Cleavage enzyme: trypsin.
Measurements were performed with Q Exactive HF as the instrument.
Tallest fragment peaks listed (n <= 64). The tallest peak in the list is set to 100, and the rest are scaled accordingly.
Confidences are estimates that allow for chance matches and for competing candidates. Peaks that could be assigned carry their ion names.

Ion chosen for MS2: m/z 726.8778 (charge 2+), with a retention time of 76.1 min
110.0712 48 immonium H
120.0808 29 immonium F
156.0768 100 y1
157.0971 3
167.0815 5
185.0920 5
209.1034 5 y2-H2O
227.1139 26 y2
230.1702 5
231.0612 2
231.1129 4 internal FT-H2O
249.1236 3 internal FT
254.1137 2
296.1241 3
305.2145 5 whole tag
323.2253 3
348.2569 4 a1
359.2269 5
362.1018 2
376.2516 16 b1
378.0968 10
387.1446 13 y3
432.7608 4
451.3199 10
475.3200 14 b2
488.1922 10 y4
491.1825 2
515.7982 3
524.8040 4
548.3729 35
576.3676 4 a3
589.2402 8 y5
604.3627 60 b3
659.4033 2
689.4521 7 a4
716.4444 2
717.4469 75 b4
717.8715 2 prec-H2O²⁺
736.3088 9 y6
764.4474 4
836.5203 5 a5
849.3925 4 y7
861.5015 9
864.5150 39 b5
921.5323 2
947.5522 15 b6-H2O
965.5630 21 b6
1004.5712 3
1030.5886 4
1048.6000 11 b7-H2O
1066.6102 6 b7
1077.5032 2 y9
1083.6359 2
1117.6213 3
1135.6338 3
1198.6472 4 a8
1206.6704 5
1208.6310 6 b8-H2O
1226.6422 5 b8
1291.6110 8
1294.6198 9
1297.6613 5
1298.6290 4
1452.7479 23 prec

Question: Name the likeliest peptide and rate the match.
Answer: [+304.2071]-AVEIFTTC[+57.0215]AH (prob. 99%)